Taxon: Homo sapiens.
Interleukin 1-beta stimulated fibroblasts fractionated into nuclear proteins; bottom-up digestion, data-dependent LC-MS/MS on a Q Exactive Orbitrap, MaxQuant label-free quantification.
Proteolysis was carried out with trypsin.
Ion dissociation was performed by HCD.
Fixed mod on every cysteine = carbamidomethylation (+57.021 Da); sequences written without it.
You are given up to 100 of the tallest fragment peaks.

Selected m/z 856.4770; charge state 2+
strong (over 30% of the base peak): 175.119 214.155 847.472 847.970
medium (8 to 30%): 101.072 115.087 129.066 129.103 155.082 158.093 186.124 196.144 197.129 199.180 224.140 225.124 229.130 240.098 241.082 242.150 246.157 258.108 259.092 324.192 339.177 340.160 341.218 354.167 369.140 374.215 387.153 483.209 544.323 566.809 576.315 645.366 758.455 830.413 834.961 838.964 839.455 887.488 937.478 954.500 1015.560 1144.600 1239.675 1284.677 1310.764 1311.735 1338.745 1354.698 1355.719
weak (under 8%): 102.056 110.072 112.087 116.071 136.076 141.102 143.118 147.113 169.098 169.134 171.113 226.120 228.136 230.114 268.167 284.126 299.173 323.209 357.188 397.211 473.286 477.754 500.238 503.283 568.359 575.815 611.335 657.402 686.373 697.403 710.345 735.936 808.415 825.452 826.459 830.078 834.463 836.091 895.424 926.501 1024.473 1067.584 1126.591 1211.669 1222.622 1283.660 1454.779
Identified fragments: 175.119 y1; 246.157 y2; 374.215 y3; 473.286 y4; 544.323 y5; 645.366 y6; 758.455 y7; 887.488 y8; 1015.560 y9; 1144.600 y10; 686.373 y12++; 242.150 b2; 341.218 b3; 568.359 b5; 697.403 b6; 825.452 b7; 954.500 b8; 477.754 b8++; 1067.584 b9; 1239.675 b11; 1338.745 b12; 158.093 y1-NH3; 229.130 y2-NH3; 357.188 y3-NH3; 1126.591 y10-H2O; 1283.660 y11-NH3; 1354.698 y12-NH3; 224.140 b2-H2O; 225.124 b2-NH3; 323.209 b3-H2O; 324.192 b3-NH3; 937.478 b8-NH3; 575.815 b10-H2O++; 576.315 b10-NH3++; 611.335 b11-H2O++; 101.072 a1; 214.155 a2; 926.501 a8; 1211.669 a11; 847.472 precursor-H2O++; 847.970 precursor-NH3++; 143.118 internal-VA-CO; 171.113 internal-VA; 228.136 internal-VQ; 230.114 internal-EQ-CO; 240.098 internal-EQ-H2O; 258.108 internal-EQ; 299.173 internal-AVQ; 369.140 internal-EQE-H2O; 387.153 internal-EQE; 500.238 internal-EQEI; 102.056 E immonium; 112.087 R-NH3 immonium
First choice: QLVAREQEITAVQAR
ID confidence: very high, 99%
Modifications: none
Calculated mass: 1710.9377 Da
Taxon: Homo sapiens
Order not shown by the fragments: Q1-L2, A4-R5